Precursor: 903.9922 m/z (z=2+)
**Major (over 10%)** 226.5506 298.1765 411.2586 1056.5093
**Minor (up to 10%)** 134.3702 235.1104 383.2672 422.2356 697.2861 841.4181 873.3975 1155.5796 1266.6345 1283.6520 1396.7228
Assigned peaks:
422.2356	y4
841.4181	y9
1056.5093	y11 +SQ
1155.5796	y12 +V
1283.6520	y13 +Q
1396.7228	y14 +I
298.1765	b3 +SPI
411.2586	b4 +I
383.2672	a4
Matches:
1. SPIIIQVSQGGAAYFAGK | strong
Mods: none; Elemental formula: C83H131N21O24; Precursor error: +1.3 ppm; Share of listed intensity explained: 41%; Bonds covered: 7 of 17; Precursor neutral mass: 1805.970 Da

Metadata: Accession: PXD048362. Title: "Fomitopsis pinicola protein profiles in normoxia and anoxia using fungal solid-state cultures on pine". The sample is from Fomitopsis pinicola. Proteins were subjected to digestion with trypsin. Instrument of acquisition: Orbitrap Exploris 480.